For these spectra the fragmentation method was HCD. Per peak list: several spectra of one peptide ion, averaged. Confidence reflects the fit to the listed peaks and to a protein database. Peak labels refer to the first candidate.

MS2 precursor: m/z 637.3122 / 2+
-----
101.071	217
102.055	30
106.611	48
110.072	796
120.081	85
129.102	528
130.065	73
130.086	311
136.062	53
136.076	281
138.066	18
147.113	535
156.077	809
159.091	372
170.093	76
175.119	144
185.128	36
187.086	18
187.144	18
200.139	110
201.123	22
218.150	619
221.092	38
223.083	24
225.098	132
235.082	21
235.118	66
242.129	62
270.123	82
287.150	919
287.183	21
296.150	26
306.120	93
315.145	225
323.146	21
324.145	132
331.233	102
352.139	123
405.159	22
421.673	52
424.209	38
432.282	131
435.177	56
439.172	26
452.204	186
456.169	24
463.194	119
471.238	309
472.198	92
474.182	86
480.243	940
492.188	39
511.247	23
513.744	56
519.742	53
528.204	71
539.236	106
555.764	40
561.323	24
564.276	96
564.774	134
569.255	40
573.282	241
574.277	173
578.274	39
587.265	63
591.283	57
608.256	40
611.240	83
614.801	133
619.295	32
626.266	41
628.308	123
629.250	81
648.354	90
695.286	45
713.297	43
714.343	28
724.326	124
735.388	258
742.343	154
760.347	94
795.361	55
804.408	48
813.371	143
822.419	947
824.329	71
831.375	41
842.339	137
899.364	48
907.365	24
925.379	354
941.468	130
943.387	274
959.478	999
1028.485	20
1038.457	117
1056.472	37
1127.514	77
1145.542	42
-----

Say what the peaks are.
147.113 = y(1)+ | 218.150 = y(2)+ | 331.233 = y(3)+ | 432.282 = y(4)+ | 561.323 = y(5)+ | 648.354 = y(6)+ | 735.388 = y(7)+ | 822.419 = y(8)+ | 959.478 = y(9)+ | 480.243 = y(9)++ | 573.282 = y(10)++ | 315.145 = b(2)+ | 452.204 = b(3)+ | 539.236 = b(4)+ | 626.266 = b(5)+ | 713.297 = b(6)+ | 842.339 = b(7)+ | 421.673 = b(7)++ | 943.387 = b(8)+ | 472.198 = b(8)++ | 1056.472 = b(9)+ | 1127.514 = b(10)+ | 129.102 = y(1)-H2O+ | 130.086 = y(1)-NH3+ | 200.139 = y(2)-H2O+ | 201.123 = y(2)-NH3+ | 804.408 = y(8)-H2O+ | 941.468 = y(9)-H2O+ | 471.238 = y(9)-H2O++ | 564.774 = y(10)-NH3++ | 608.256 = b(5)-H2O+ | 695.286 = b(6)-H2O+ | 824.329 = b(7)-H2O+ | 925.379 = b(8)-H2O+ | 463.194 = b(8)-H2O++ | 1038.457 = b(9)-H2O+ | 101.071 = a(1)+ | 287.150 = a(2)+ | 424.209 = a(3)+ | 511.247 = a(4)+ | 1028.485 = a(9)+ | 628.308 = p-H2O++ | 185.128 = int. IA | 225.098 = int. HS | 296.150 = int. WH-CO | 324.145 = int. WH | 405.159 = int. SSET | 102.055 = Imm-E | 110.072 = Imm-H | 159.091 = Imm-W

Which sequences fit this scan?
{"(cam)-AWHSSSETIAK": "99%"}

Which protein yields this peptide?
Alkyl hydroperoxide reductase C (ahpC, P0AE08), residues 81 to 91.